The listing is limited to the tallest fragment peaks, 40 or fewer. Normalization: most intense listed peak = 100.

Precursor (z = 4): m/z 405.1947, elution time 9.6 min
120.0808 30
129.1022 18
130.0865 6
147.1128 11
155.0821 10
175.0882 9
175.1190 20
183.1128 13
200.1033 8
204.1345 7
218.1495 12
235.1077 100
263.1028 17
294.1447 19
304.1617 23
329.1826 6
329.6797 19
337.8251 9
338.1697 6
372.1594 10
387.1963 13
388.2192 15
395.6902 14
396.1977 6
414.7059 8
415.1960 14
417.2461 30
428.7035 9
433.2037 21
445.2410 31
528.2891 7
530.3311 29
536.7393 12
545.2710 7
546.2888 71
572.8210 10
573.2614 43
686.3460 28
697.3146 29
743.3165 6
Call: NKH[+15.9949]EAM[+15.9949]ITDLEER (prob. 0.70)
Measured neutral mass: 1616.750 Da
Peak assignments:
546.29 y4
304.16 y2
433.20 y3
175.12 y1
415.20 y3-18
536.74 b9(2+)
372.16 b6(2+)
428.70 b7(2+)
743.32 b6
396.20 b3

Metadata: Enzyme: trypsin. The peptide ions were fragmented by HCD.